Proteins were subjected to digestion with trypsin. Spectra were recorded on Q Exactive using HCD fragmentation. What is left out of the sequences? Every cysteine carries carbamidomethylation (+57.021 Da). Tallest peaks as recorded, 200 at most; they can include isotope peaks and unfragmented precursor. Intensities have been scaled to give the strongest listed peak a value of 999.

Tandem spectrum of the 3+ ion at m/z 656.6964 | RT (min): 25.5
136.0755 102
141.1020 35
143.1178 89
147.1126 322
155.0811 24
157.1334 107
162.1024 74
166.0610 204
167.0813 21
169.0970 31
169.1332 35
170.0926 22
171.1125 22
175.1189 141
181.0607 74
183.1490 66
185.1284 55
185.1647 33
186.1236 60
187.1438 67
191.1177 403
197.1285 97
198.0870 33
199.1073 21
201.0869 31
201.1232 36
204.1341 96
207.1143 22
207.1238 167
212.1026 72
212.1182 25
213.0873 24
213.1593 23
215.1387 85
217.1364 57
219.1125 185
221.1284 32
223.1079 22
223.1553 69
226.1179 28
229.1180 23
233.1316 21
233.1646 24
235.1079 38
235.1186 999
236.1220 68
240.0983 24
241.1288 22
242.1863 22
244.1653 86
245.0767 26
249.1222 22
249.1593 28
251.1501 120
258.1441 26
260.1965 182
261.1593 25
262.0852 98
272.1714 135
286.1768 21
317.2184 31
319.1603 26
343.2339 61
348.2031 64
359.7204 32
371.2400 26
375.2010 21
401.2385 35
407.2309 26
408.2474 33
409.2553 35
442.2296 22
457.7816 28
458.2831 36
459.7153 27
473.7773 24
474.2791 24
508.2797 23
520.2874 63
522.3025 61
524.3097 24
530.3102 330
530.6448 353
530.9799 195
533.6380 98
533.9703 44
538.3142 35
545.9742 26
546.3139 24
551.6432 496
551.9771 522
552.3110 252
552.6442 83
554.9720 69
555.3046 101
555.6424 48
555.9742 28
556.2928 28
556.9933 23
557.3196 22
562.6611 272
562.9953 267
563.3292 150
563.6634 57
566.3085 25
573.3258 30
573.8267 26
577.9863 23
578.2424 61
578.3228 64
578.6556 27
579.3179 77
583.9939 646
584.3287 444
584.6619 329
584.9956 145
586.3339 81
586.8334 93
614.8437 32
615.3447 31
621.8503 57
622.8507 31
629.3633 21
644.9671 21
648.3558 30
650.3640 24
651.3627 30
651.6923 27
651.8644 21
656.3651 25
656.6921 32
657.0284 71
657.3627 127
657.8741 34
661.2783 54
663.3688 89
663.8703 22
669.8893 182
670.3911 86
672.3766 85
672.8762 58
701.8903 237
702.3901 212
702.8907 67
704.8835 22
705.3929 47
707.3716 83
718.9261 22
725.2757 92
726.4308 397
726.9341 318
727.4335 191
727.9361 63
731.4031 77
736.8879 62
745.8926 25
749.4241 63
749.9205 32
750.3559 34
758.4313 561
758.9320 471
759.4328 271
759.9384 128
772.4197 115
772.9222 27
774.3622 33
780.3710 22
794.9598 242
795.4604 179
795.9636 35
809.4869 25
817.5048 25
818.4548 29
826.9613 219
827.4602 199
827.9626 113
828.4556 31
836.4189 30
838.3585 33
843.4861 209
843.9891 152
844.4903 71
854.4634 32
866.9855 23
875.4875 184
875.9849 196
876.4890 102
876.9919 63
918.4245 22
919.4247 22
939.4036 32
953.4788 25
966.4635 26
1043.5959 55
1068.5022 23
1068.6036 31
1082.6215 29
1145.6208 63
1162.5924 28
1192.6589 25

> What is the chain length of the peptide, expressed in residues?
A total of 17 residues.

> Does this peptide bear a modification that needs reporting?
Yes, the peptide is modified: oxidation on M15.

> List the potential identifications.
FAPHLTRPIVEQATM(ox)LK
Certainty: 0.99

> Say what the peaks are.
147.11 y1, 191.12 a2, 219.11 b2, 242.19 y2-H2O, 260.20 y2, 343.23 y3-CH4SO, 348.20 internal PHL, 371.24 internal LTR, 407.23 y3, 508.28 y4, 538.31 a5, 551.64 y14 3+, 551.98 y14 3+ isotope, 552.31 y14 3+ 2nd isotope, 552.64 y14 3+ 3rd isotope, 566.31 b5, 579.32 y5, 583.99 y15 3+, 584.33 y15 3+ isotope, 584.66 y15 3+ 2nd isotope, 585.00 y15 3+ 3rd isotope, 651.36 y11 2+, 651.86 y11 2+ isotope, 656.69 p 3+, 657.03 p 3+ isotope, 657.36 p 3+ 2nd isotope, 669.89 y12-CH4SO 2+, 670.39 y12-CH4SO 2+ isotope, 701.89 y12 2+, 702.39 y12 2+ isotope, 702.89 y12 2+ 2nd isotope, 707.37 y6, 726.43 y13-CH4SO 2+, 726.93 y13-CH4SO 2+ isotope, 727.43 y13-CH4SO 2+ 2nd isotope, 727.94 y13-CH4SO 2+ 3rd isotope, 749.42 y13-H2O 2+, 749.92 y13-H2O 2+ isotope, 758.43 y13 2+, 758.93 y13 2+ isotope, 759.43 y13 2+ 2nd isotope, 759.94 y13 2+ 3rd isotope, 772.42 b14-H2O 2+, 772.92 b14-H2O 2+ isotope, 794.96 y14-CH4SO 2+, 795.46 y14-CH4SO 2+ isotope, 795.96 y14-CH4SO 2+ 2nd isotope, 818.45 y14-NH3 2+, 826.96 y14 2+, 827.46 y14 2+ isotope, 827.96 y14 2+ 2nd isotope, 836.42 y7, 843.49 y15-CH4SO 2+, 843.99 y15-CH4SO 2+ isotope, 844.49 y15-CH4SO 2+ 2nd isotope, 875.49 y15 2+, 875.98 y15 2+ isotope, 876.49 y15 2+ 2nd isotope, 876.99 y15 2+ 3rd isotope, 1145.62 y10